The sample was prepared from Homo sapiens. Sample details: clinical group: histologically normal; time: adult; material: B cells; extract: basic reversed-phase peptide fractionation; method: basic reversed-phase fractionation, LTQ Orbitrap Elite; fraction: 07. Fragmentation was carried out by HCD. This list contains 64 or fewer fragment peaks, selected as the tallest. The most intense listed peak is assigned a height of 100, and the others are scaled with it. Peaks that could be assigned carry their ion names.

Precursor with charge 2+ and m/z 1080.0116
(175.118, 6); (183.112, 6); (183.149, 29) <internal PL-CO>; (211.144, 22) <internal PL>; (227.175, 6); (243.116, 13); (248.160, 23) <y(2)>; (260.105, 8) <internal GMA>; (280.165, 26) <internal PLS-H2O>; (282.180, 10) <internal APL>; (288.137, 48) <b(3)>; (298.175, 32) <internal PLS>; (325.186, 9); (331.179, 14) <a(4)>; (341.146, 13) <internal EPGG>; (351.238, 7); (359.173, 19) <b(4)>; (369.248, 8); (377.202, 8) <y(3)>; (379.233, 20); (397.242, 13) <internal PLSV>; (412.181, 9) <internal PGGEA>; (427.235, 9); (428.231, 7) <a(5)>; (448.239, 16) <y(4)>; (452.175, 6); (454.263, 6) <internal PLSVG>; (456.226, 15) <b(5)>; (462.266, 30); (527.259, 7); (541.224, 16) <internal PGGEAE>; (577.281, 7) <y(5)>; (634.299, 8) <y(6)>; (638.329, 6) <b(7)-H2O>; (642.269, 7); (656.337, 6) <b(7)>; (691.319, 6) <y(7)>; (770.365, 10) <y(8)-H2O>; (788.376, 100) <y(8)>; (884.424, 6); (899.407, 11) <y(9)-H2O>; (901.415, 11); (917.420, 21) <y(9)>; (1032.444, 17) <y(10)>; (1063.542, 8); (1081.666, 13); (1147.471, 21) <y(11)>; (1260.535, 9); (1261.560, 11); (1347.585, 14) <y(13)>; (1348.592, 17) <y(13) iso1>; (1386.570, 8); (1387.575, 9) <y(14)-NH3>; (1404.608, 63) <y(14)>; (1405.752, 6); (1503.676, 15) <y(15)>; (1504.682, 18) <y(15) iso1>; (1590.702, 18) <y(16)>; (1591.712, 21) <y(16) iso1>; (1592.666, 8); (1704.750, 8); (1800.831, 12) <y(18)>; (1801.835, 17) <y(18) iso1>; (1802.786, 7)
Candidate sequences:
* VGMAPLSVGSLDDEPGGEAETK | 0.99
Modified residues: none
Elemental formula: C90H147N23O36S
Theoretical neutral mass: 2158.0100 Da
Precursor mass error: -0.6 ppm
Explained intensity: 77%
Bond coverage: 17 of 21
Protein's organism: Homo sapiens